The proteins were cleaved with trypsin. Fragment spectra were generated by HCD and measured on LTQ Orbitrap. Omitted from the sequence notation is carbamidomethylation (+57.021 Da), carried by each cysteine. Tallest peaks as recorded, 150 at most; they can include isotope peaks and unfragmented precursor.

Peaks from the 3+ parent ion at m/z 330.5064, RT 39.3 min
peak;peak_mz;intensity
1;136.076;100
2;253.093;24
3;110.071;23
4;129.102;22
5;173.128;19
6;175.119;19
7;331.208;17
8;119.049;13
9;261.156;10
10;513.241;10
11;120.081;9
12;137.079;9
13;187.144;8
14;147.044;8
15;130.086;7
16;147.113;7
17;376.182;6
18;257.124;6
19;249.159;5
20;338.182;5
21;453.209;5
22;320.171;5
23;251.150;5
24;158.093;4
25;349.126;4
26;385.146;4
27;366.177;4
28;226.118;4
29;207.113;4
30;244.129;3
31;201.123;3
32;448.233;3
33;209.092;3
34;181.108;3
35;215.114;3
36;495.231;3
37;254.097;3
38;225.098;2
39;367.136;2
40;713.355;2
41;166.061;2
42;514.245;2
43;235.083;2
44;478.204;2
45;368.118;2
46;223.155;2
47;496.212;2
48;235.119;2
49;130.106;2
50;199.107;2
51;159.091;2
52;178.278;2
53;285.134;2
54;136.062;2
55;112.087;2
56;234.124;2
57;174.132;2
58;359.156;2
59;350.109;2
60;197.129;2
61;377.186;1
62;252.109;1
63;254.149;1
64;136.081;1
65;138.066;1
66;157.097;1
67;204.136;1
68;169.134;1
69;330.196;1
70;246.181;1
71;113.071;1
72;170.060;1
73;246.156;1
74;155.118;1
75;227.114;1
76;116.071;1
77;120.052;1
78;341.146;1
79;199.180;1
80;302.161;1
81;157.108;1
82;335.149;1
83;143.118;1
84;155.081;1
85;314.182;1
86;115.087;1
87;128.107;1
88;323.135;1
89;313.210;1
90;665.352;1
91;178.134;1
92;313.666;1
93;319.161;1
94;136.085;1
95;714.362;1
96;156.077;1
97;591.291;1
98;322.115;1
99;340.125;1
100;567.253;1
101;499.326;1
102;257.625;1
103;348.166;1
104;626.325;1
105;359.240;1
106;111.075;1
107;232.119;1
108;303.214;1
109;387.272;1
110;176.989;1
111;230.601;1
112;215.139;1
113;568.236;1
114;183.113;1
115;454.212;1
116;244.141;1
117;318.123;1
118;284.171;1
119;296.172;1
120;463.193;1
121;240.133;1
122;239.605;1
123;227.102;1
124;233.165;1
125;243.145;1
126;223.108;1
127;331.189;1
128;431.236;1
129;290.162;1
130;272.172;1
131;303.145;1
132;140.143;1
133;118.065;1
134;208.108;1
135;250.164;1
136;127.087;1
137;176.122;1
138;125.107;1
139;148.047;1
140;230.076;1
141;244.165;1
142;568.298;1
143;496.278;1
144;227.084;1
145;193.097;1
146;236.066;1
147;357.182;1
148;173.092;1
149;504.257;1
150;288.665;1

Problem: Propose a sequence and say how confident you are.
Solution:
#1 YLSLHDNK | 99%

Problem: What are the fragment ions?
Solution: 110.071 H immonium, 111.075 H immonium iso1, 129.102 y1-H2O+, 130.086 y1-NH3+, 130.106 y1-H2O+ iso1, 136.076 Y immonium, 137.079 Y immonium iso1, 147.113 y1+, 173.128 internal LS-CO, 174.132 internal LS-CO iso1, 183.113 internal LS-H2O, 201.123 internal LS, 223.155 internal LH-CO, 225.098 internal HD-CO, 230.076 internal DN, 243.145 y2-H2O+, 244.129 y2-NH3+, 249.159 a2+, 250.164 a2+ iso1, 251.150 internal LH, 253.093 internal HD, 254.097 internal HD iso1, 257.124 y4++, 257.625 y4++ iso1, 261.156 y2+, 313.666 y5++, 320.171 internal SLH-H2O, 338.182 internal SLH, 357.182 y6++, 359.156 y3-NH3+, 366.177 internal LHD, 367.136 internal HDN, 376.182 y3+, 377.186 y3+ iso1, 453.209 internal SLHD, 454.212 internal SLHD iso1, 495.231 y4-H2O+, 496.212 y4-NH3+, 513.241 y4+, 514.245 y4+ iso1, 626.325 y5+, 713.355 y6+, 714.362 y6+ iso1

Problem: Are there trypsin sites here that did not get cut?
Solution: None were missed.